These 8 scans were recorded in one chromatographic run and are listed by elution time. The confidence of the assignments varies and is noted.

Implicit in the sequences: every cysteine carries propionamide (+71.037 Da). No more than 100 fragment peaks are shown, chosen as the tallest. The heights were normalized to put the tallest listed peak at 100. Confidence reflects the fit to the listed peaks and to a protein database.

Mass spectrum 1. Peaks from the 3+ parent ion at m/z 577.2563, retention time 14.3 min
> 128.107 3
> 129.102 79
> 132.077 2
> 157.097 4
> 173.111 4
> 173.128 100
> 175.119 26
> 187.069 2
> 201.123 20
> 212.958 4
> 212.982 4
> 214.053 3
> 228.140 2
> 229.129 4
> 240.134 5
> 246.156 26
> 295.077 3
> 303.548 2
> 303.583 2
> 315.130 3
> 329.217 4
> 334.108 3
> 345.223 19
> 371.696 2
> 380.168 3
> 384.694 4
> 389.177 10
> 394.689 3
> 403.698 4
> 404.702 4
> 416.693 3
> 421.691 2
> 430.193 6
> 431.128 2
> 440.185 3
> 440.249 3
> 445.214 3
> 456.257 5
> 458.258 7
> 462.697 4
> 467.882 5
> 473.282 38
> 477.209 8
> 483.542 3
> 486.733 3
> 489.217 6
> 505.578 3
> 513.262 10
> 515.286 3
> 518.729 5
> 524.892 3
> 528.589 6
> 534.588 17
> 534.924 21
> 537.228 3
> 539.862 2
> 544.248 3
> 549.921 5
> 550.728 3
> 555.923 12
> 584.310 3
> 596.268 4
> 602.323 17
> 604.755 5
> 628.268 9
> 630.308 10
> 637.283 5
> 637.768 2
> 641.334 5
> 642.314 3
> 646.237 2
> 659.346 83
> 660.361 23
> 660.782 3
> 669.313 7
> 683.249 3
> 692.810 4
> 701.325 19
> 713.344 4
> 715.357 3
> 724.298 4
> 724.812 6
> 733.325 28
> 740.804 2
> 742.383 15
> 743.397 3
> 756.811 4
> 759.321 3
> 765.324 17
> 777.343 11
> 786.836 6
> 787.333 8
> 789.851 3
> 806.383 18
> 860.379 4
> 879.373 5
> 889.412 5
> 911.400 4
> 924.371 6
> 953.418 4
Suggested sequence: SLKEGDM[Oxidation]M[Dioxidation]MGEQVAR [45%] / SLKEGDM[Oxidation]MM[Dioxidation]GEQVAR [35%] / SLKEGDMM[Dioxidation]M[Oxidation]GEQVAR [10%]
Matched peaks for the leading candidate: 173.128 a2, 175.119 y1, 187.069 int. EG, 201.123 b2, 229.129 y2-NH3, 246.156 y2, 295.077 int. M[Dioxidation]M, 315.130 int. GEQ, 329.217 b3, 345.223 y3, 380.168 b7-H2O++, 389.177 b7++, 430.193 int. KEGD, 440.249 b4-H2O, 456.257 y4-NH3, 458.258 b4, 473.282 y4, 477.209 y8++, 515.286 b5, 518.729 y9-CH4SO++, 550.728 y9++, 555.923 p-CH4SO+++, 584.310 y5-H2O, 602.323 y5, 630.308 b6, 641.334 y6-H2O, 642.314 y6-NH3, 659.346 y6, 713.344 b7-CH4SO, 733.325 y13-CH4SO++, 756.811 y13-NH3++, 765.324 y13++, 777.343 b7, 953.418 y8

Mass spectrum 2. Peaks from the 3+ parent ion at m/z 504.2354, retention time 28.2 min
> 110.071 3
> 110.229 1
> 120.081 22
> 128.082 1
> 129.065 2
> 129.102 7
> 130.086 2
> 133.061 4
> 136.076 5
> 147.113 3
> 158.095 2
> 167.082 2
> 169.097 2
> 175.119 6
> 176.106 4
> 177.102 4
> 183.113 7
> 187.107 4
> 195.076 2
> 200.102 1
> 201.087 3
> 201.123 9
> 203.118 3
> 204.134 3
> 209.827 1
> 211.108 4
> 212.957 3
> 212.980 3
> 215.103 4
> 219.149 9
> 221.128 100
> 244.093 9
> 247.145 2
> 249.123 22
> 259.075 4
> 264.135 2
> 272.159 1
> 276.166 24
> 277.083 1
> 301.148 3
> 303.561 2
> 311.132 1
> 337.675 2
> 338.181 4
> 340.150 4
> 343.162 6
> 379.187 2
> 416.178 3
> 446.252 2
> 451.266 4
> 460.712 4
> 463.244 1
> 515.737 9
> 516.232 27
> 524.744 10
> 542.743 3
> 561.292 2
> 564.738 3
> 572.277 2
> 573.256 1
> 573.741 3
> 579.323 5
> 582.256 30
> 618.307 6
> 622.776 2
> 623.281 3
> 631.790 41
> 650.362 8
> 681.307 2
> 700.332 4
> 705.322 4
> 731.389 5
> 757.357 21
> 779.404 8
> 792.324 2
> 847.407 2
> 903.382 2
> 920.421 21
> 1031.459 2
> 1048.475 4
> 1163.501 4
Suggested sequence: TFVDQYGQRDD[Dehydrated]GK [65%] / TFVDQYGQRD[Dehydrated]DGK [20%]
Matched peaks for the leading candidate: 120.081 imm. F, 129.102 y1-H2O, 130.086 y1-NH3, 136.076 imm. Y, 147.113 y1, 187.107 y2-NH3, 204.134 y2, 215.103 int. VD, 219.149 int. FV-CO, 221.128 a2, 244.093 int. DQ, 247.145 int. FV, 249.123 b2, 301.148 y3, 343.162 int. VDQ, 416.178 y4, 460.712 y8++, 515.737 y9-H2O++, 516.232 y9-NH3++, 524.744 y9++, 572.277 y5, 573.741 y10-NH3++, 582.256 y10++, 623.281 y11-NH3++, 631.790 y11++, 700.332 y6, 705.322 y12++, 757.357 y7, 920.421 y8, 1031.459 y9-NH3, 1048.475 y9, 1163.501 y10

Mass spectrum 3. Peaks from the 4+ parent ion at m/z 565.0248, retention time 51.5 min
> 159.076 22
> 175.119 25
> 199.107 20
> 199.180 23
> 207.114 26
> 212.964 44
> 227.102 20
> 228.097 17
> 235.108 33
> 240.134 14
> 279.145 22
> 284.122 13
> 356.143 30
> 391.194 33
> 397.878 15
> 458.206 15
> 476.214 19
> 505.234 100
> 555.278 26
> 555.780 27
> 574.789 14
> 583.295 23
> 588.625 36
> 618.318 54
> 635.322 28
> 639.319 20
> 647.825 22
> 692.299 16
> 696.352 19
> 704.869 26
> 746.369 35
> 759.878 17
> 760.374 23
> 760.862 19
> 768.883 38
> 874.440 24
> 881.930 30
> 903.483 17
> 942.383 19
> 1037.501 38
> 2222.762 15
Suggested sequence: GTSFTPEELEKYQQLNSER selected as M+1 [99%]
Matched peaks: 159.076 b2, 175.119 y1, 199.107 int. TP, 207.114 int. SF-CO, 227.102 int. PE, 228.097 b3-H2O, 235.108 int. SF, 356.143 int. PEE, 391.194 y3, 476.214 b5-H2O, 505.234 y4, 574.789 y9-NH3++, 583.295 y9++, 618.318 y5, 639.319 y10-NH3++, 647.825 y10++, 746.369 y6, 759.878 y12-H2O++, 760.374 y12-NH3++, 768.883 y12++, 874.440 y7, 881.930 y14++, 1037.501 y8

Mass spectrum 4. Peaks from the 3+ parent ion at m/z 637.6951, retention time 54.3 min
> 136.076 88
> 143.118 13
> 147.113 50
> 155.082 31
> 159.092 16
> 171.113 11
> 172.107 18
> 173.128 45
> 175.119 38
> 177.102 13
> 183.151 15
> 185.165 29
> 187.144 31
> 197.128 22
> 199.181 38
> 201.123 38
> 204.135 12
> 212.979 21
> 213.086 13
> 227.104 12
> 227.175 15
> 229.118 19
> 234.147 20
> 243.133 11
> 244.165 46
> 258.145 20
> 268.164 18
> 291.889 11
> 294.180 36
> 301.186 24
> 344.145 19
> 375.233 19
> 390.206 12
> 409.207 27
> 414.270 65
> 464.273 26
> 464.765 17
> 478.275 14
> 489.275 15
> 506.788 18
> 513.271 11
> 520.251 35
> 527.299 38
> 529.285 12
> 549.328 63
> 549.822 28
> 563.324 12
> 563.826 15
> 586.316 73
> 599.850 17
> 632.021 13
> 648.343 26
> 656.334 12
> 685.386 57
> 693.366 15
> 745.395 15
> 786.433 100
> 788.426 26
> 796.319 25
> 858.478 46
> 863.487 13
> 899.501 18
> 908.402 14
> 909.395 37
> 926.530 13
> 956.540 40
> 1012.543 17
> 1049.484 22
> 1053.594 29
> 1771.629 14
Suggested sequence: ELGT[Dehydrated]HKPLPGITVGDIGPK [75%]
Matched peaks: 147.113 y1, 243.133 b2, 244.165 y2, 258.145 int. TVG, 268.164 int. LPG, 301.186 y3, 414.270 y4, 478.275 b9++, 506.788 b10++, 520.251 b5, 527.299 y11++, 563.324 b11++, 563.826 b11++ isotope, 586.316 y6, 632.021 p-NH3+++, 648.343 b6, 685.386 y7, 745.395 b7, 786.433 y8, 858.478 b8, 956.540 y10, 1012.543 b10, 1053.594 y11

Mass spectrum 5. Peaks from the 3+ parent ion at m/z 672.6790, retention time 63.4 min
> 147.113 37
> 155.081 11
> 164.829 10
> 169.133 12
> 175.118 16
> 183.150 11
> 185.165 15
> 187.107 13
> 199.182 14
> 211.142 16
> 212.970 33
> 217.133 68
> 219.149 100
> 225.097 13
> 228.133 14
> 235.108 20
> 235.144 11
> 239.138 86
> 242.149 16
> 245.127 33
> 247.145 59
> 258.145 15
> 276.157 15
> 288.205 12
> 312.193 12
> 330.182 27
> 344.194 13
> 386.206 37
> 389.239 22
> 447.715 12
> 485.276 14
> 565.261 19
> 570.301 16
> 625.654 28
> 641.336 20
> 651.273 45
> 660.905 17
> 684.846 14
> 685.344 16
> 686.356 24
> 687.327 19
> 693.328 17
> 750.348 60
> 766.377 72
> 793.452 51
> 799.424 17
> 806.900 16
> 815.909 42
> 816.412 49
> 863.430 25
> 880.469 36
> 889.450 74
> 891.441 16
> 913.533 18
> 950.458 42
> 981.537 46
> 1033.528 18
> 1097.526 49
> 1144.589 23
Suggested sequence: [Formyl]-IPFVYSHYTSPGHIIEK [75%]
Matched peaks: 147.113 y1, 211.142 a2, 239.138 b2, 258.145 y2-H2O, 276.157 y2, 344.194 int. PFV, 386.206 b3, 389.239 y3, 485.276 b4, 625.654 y16+++, 641.336 y11++, 684.846 y12++, 685.344 y12++ isotope, 766.377 y13++, 793.452 y7, 806.900 y14-H2O++, 815.909 y14++, 816.412 y14++ isotope, 889.450 y15++, 981.537 y9, 1144.589 y10

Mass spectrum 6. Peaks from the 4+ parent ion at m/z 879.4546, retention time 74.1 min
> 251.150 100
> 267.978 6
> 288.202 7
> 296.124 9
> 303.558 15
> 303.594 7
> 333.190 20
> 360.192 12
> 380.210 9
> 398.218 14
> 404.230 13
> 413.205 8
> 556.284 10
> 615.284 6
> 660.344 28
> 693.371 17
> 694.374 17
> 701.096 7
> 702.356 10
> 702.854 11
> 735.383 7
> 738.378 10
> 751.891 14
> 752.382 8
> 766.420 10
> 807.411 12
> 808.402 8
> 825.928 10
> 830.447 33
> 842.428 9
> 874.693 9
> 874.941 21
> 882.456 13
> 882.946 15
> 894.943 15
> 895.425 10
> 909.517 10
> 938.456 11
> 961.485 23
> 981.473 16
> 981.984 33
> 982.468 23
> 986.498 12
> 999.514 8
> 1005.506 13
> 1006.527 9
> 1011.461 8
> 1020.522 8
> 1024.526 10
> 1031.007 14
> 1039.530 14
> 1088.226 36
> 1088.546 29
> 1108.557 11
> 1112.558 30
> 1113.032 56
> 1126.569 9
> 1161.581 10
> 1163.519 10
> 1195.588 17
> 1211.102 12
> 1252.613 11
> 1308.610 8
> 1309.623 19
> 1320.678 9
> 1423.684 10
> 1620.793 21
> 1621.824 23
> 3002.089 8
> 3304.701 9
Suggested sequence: HLFTGPILSGHQDVFNKPTLNSFMGLGQAAWK selected as M+3 [95%]
Matched peaks: 251.150 b2, 333.190 y2, 380.210 b3-H2O, 398.218 b3, 404.230 y3, 556.284 b5, 660.344 y6, 702.356 b13++, 702.854 y13-H2O++, 751.891 b14++, 766.420 b7, 830.447 y8, 882.456 b16++, 961.485 y9, 986.498 b18-NH3++, 1005.506 y18++, 1108.557 y10, 1112.558 y20++, 1195.588 y11, 1309.623 y12, 1620.793 y15

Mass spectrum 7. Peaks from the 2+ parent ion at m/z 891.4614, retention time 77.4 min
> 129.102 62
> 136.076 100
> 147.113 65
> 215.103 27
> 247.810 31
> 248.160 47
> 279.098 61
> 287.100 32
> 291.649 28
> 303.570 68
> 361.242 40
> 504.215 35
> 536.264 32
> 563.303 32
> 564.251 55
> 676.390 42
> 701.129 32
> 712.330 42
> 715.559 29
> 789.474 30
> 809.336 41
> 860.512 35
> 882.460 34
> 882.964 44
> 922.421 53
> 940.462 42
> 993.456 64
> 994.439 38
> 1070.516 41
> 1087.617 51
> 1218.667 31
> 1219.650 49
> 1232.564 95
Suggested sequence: [Formyl]-NGGLGHMNIALLSDLTK [70%]
Matched peaks: 129.102 y1-H2O, 147.113 y1, 248.160 y2, 361.242 y3, 563.303 y5, 564.251 b6, 676.390 y6, 789.474 y7, 809.336 b8, 860.512 y8, 882.460 p-H2O++, 882.964 p-H2O++ isotope, 922.421 b9, 993.456 b10, 1218.667 y11

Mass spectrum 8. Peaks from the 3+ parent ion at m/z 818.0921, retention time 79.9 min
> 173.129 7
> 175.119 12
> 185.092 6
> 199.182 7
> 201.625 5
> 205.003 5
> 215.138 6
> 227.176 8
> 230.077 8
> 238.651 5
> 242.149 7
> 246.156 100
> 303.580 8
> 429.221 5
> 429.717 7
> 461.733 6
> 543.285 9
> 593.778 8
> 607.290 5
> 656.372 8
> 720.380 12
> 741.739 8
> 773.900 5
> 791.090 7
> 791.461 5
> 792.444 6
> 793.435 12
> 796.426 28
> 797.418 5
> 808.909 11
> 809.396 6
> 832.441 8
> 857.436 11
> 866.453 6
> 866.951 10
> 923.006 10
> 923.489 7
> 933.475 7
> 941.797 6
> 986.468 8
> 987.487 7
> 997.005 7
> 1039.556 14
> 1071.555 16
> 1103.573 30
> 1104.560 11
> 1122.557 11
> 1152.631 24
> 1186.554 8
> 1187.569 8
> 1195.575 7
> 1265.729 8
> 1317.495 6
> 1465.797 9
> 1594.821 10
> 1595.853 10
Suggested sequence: NDLLNRLEALIAEEHLM[Oxidation]VDAR selected as M+1 [99%]
Matched peaks: 175.119 y1, 199.182 int. LL-CO, 227.176 int. LL, 230.077 b2, 246.156 y2, 429.221 y7++, 593.778 y10++, 607.290 y5, 656.372 y6-CH4SO, 720.380 y6, 793.435 y7-CH4SO, 796.426 p-CH4SO+++, 857.436 y7, 866.453 b15++, 866.951 b15++ isotope, 923.006 b16++, 986.468 y8, 1039.556 b9, 1103.573 b19++, 1122.557 y10-CH4SO, 1152.631 b10, 1186.554 y10, 1265.729 b11, 1465.797 b13, 1594.821 b14

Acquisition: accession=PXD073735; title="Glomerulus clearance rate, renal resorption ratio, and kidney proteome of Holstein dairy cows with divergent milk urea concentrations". Species of origin: Bos taurus. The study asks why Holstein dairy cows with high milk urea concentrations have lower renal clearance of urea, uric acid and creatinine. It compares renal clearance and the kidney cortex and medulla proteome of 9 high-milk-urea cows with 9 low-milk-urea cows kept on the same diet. The digestion used trypsin. MS used: Q Exactive HF.